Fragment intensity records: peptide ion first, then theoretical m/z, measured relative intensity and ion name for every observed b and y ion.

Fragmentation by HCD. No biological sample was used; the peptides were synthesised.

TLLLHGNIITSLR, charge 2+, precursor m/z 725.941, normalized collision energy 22
Ion at 175.119, int. 104 (y1)
Ion at 215.139, int. 394 (b2)
Ion at 288.203, int. 51 (y2)
Ion at 328.223, int. 812 (b3)
Ion at 375.235, int. 110 (y3)
Ion at 441.307, int. 249 (b4)
Ion at 476.283, int. 172 (y4)
Ion at 505.791, int. 1000 (y9^2)
Ion at 562.333, int. 691 (y10^2)
Ion at 578.366, int. 645 (b5)
Ion at 589.367, int. 161 (y5)
Ion at 618.875, int. 901 (y11^2)
Ion at 635.388, int. 110 (b6)
Ion at 675.417, int. 86 (y12^2)
Ion at 702.451, int. 63 (y6)
Ion at 749.430, int. 60 (b7)
Ion at 816.494, int. 104 (y7)
Ion at 862.515, int. 95 (b8)
Ion at 873.515, int. 945 (y8)
Ion at 975.599, int. 86 (b9)
Ion at 1010.574, int. 835 (y9)
Ion at 1076.646, int. 16 (b10)
Ion at 1123.658, int. 157 (y10)
Ion at 1236.742, int. 60 (y11)
Ion at 1276.762, int. 25 (b12)

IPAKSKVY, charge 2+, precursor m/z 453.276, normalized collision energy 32
Ion at 182.081, int. 141 (y1)
Ion at 211.144, int. 31 (b2)
Ion at 281.150, int. 34 (y2)
Ion at 282.181, int. 9 (b3)
Ion at 312.689, int. 7 (y5^2)
Ion at 348.208, int. 24 (y6^2)
Ion at 362.739, int. 13 (b7^2)
Ion at 396.734, int. 1000 (y7^2)
Ion at 409.245, int. 21 (y3)
Ion at 410.276, int. 8 (b4)
Ion at 496.277, int. 45 (y4)
Ion at 497.308, int. 13 (b5)
Ion at 624.372, int. 116 (y5)
Ion at 695.409, int. 159 (y6)
Ion at 724.472, int. 19 (b7)
Ion at 792.461, int. 150 (y7)

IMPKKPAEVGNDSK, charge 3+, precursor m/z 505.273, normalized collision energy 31
Ion at 147.113, int. 89 (y1)
Ion at 234.145, int. 189 (y2)
Ion at 245.132, int. 124 (b2)
Ion at 349.172, int. 9 (y3)
Ion at 458.722, int. 11 (y9^2)
Ion at 463.215, int. 14 (y4)
Ion at 520.236, int. 106 (y5)
Ion at 522.770, int. 110 (y10^2)
Ion at 586.817, int. 65 (y11^2)
Ion at 619.305, int. 103 (y6)
Ion at 635.344, int. 1000 (y12^2)
Ion at 640.837, int. 30 (b12^2)
Ion at 700.864, int. 92 (y13^2)
Ion at 748.347, int. 29 (y7)
Ion at 819.384, int. 22 (y8)
Ion at 916.437, int. 416 (y9)
Ion at 1044.532, int. 98 (y10)

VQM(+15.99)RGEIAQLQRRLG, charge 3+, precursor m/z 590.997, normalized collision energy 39
Ion at 189.123, int. 130 (y2)
Ion at 228.134, int. 513 (b2)
Ion at 345.224, int. 168 (y3)
Ion at 359.171, int. 124 (b6^2)
Ion at 371.738, int. 160 (y6^2)
Ion at 471.286, int. 200 (y8^2)
Ion at 527.828, int. 775 (y9^2)
Ion at 592.349, int. 208 (y10^2)
Ion at 620.860, int. 1000 (y11^2)
Ion at 717.335, int. 331 (b6)
Ion at 836.457, int. 317 (y14^2)

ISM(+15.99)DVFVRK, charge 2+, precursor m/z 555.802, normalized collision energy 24
Ion at 147.113, int. 77 (y1)
Ion at 201.123, int. 103 (b2)
Ion at 303.214, int. 153 (y2)
Ion at 402.282, int. 59 (y3)
Ion at 455.744, int. 468 (y7^2)
Ion at 463.186, int. 114 (b4)
Ion at 482.750, int. 23 (b8^2)
Ion at 499.260, int. 1000 (y8^2)
Ion at 549.351, int. 332 (y4)
Ion at 562.254, int. 70 (b5)
Ion at 648.419, int. 182 (y5)
Ion at 709.323, int. 31 (b6)
Ion at 763.446, int. 235 (y6)
Ion at 910.482, int. 182 (y7)
Ion at 964.492, int. 28 (b8)
Ion at 997.514, int. 161 (y8)

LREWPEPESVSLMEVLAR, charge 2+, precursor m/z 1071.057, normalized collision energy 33
Ion at 175.119, int. 745 (y1)
Ion at 246.156, int. 67 (y2)
Ion at 270.192, int. 157 (b2)
Ion at 359.240, int. 52 (y3)
Ion at 399.235, int. 240 (b3)
Ion at 458.309, int. 306 (y4)
Ion at 562.772, int. 54 (b9^2)
Ion at 585.314, int. 228 (b4)
Ion at 655.822, int. 93 (b11^2)
Ion at 665.855, int. 192 (y12^2)
Ion at 712.364, int. 85 (b12^2)
Ion at 718.392, int. 70 (y6)
Ion at 777.885, int. 62 (b13^2)
Ion at 778.903, int. 73 (y14^2)
Ion at 811.410, int. 799 (b6)
Ion at 842.406, int. 215 (b14^2)
Ion at 871.943, int. 81 (y15^2)
Ion at 891.940, int. 85 (b15^2)
Ion at 908.462, int. 62 (b7)
Ion at 918.508, int. 150 (y8)
Ion at 936.464, int. 51 (y16^2)
Ion at 948.482, int. 52 (b16^2)
Ion at 984.001, int. 63 (b17^2)
Ion at 1014.515, int. 110 (y17^2)
Ion at 1037.505, int. 198 (b8)
Ion at 1104.608, int. 334 (y10)
Ion at 1124.537, int. 55 (b9)
Ion at 1223.605, int. 111 (b10)
Ion at 1310.638, int. 63 (b11)
Ion at 1330.703, int. 1000 (y12)
Ion at 1423.722, int. 109 (b12)
Ion at 1459.746, int. 64 (y13)
Ion at 1554.762, int. 67 (b13)
Ion at 1556.799, int. 774 (y14)
Ion at 1683.805, int. 302 (b14)
Ion at 1742.878, int. 126 (y15)
Ion at 1782.873, int. 71 (b15)
Ion at 1871.921, int. 178 (y16)
Ion at 1966.994, int. 136 (b17)

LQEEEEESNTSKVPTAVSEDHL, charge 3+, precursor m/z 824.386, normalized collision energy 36
Ion at 242.150, int. 521 (b2)
Ion at 269.161, int. 337 (y2)
Ion at 371.193, int. 103 (b3)
Ion at 384.188, int. 179 (y3)
Ion at 484.738, int. 39 (y9^2)
Ion at 500.235, int. 20 (b4)
Ion at 513.230, int. 82 (y4)
Ion at 600.262, int. 361 (y5)
Ion at 699.331, int. 165 (y6)
Ion at 758.320, int. 36 (b6)
Ion at 770.368, int. 141 (y7)
Ion at 792.897, int. 28 (y15^2)
Ion at 857.418, int. 43 (y16^2)
Ion at 871.416, int. 104 (y8)
Ion at 887.363, int. 20 (b7)
Ion at 936.447, int. 27 (b17^2)
Ion at 968.468, int. 1000 (y9)
Ion at 986.461, int. 50 (y18^2)
Ion at 1050.982, int. 25 (y19^2)
Ion at 1067.537, int. 125 (y10)
Ion at 1115.503, int. 73 (y20^2)
Ion at 1195.632, int. 53 (y11)
Ion at 1282.664, int. 72 (y12)
Ion at 1383.711, int. 23 (y13)
Ion at 1584.786, int. 26 (y15)

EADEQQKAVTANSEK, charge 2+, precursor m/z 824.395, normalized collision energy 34
Ion at 147.113, int. 343 (y1)
Ion at 201.087, int. 48 (b2)
Ion at 276.155, int. 164 (y2)
Ion at 316.114, int. 173 (b3)
Ion at 363.187, int. 422 (y3)
Ion at 445.157, int. 149 (b4)
Ion at 450.707, int. 11 (b8^2)
Ion at 474.261, int. 13 (y9^2)
Ion at 477.230, int. 343 (y4)
Ion at 538.291, int. 36 (y10^2)
Ion at 548.267, int. 339 (y5)
Ion at 550.765, int. 13 (b10^2)
Ion at 573.215, int. 172 (b5)
Ion at 602.320, int. 87 (y11^2)
Ion at 649.315, int. 914 (y6)
Ion at 666.841, int. 313 (y12^2)
Ion at 686.821, int. 35 (b13^2)
Ion at 701.274, int. 157 (b6)
Ion at 724.355, int. 306 (y13^2)
Ion at 748.384, int. 475 (y7)
Ion at 751.342, int. 37 (b14^2)
Ion at 759.873, int. 195 (y14^2)
Ion at 819.421, int. 1000 (y8)
Ion at 829.369, int. 70 (b7)
Ion at 900.406, int. 254 (b8)
Ion at 947.516, int. 622 (y9)
Ion at 999.474, int. 264 (b9)
Ion at 1075.574, int. 325 (y10)
Ion at 1100.522, int. 72 (b10)
Ion at 1171.559, int. 69 (b11)
Ion at 1203.633, int. 125 (y11)
Ion at 1285.602, int. 47 (b12)
Ion at 1332.675, int. 15 (y12)
Ion at 1372.634, int. 13 (b13)
Ion at 1447.702, int. 19 (y13)
Ion at 1501.677, int. 40 (b14)

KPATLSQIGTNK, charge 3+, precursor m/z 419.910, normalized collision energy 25
Ion at 131.081, int. 4 (y2^2)
Ion at 147.113, int. 30 (y1)
Ion at 199.624, int. 1 (b4^2)
Ion at 210.116, int. 4 (y4^2)
Ion at 226.155, int. 19 (b2)
Ion at 256.166, int. 13 (b5^2)
Ion at 261.156, int. 77 (y2)
Ion at 266.658, int. 62 (y5^2)
Ion at 297.192, int. 17 (b3)
Ion at 299.682, int. 32 (b6^2)
Ion at 330.687, int. 11 (y6^2)
Ion at 362.203, int. 56 (y3)
Ion at 363.711, int. 24 (b7^2)
Ion at 374.203, int. 14 (y7^2)
Ion at 398.240, int. 157 (b4)
Ion at 419.225, int. 1000 (y4)
Ion at 420.253, int. 168 (b8^2)
Ion at 511.324, int. 268 (b5)
Ion at 532.309, int. 375 (y5)
Ion at 556.309, int. 14 (b11^2)
Ion at 565.314, int. 27 (y11^2)
Ion at 598.356, int. 101 (b6)
Ion at 660.367, int. 41 (y6)
Ion at 726.414, int. 308 (b7)
Ion at 747.400, int. 22 (y7)
Ion at 839.499, int. 2 (b8)
Ion at 860.484, int. 2 (y8)
Ion at 961.531, int. 1 (y9)

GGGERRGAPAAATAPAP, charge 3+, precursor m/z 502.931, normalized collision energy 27
Ion at 116.071, int. 370 (y1)
Ion at 187.108, int. 11 (y2)
Ion at 284.160, int. 54 (y3)
Ion at 355.198, int. 4 (y4)
Ion at 490.755, int. 5 (b11^2)
Ion at 526.273, int. 22 (b12^2)
Ion at 576.797, int. 84 (b13^2)
Ion at 598.320, int. 82 (y7)
Ion at 612.316, int. 602 (b14^2)
Ion at 613.316, int. 66 (b6)
Ion at 660.842, int. 53 (b15^2)
Ion at 696.361, int. 1000 (b16^2)
Ion at 696.871, int. 660 (y15^2)